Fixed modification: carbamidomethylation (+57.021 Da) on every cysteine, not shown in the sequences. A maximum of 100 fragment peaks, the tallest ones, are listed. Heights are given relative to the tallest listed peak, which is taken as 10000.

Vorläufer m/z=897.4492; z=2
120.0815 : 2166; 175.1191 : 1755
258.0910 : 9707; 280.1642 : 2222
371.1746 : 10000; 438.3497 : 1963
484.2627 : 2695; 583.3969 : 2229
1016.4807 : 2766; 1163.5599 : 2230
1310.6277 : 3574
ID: [Delta:H(2)C(2)]-ACLIFFDEIDAIGGAR
Certainty: 0.40
Also possible: -
Neutral mass: 1792.884 Da
Peak labels:
120.08 imm(F)
175.12 y1
258.09 b2
371.17 b3
484.26 b4
1016.48 y10
1163.56 y11
1310.63 y12

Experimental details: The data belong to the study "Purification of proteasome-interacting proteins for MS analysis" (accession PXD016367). The specimen is from Homo sapiens. Experimental condition: strain: HCT116; material: cells; genotype: PSMD6-EGFP-3xFLAG knock-in (homozygous); treatment: formaldehyde cross-linking 0.2%; extract: anti-FLAG pull-down, FLAG peptide elution. Digestion: trypsin. Mass spectrometer Q Exactive, fragmentation HCD.